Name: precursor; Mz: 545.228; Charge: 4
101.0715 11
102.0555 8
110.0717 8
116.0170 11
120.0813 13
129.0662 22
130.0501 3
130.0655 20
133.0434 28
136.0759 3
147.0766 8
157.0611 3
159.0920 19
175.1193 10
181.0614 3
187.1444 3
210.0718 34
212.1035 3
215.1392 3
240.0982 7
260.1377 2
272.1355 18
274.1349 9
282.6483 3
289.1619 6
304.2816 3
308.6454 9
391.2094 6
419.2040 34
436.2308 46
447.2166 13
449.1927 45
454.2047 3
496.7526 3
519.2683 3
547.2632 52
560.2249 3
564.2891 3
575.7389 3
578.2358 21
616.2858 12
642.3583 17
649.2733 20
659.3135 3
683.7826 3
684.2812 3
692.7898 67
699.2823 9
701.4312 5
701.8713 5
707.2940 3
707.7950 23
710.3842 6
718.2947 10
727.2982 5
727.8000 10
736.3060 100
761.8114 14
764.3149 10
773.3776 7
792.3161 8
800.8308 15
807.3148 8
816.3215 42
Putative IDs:
#1 RDFQC[Carbamidomethyl]SSFRDDWEC[Carbamidomethyl]NR [firm, 99%]
Calculated monoisotopic mass: 2176.8803 Da; Explained intensity: 67%; Bonds covered: 12 of 15; Species: Homo sapiens; Neutral mass: 2176.883 Da
Ions assigned: 175.1193 is y1, 289.1619 is y2, 449.1927 is y3, 578.2358 is y4, 764.3149 is y5, 575.7389 is y8++, 649.2733 is y9++, 692.7898 is y10++, 736.3060 is y11++, 816.3215 is y12++, 272.1355 is b2, 419.2040 is b3, 547.2632 is b4, 274.1349 is b4++, 707.2940 is b5, 707.7950 is b11++, 800.8308 is b12++, 560.2249 is y4-H2O, 683.7826 is y10-H2O++, 684.2812 is y10-NH3++, 727.2982 is y11-H2O++, 807.3148 is y12-H2O++, 699.2823 is b11-NH3++, 792.3161 is b12-NH3++, 391.2094 is a3, 519.2683 is a4, 101.0715 is immonium Q, 102.0555 is immonium E, 120.0813 is immonium F, 133.0434 is immonium C(cam), 159.0920 is immonium W

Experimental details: The sample was obtained from Homo sapiens. Experimental condition: strain: U2OS; material: cells; method: Q Exactive HF; fraction: F3. The digest was prepared with trypsin. Precursors were fragmented using HCD.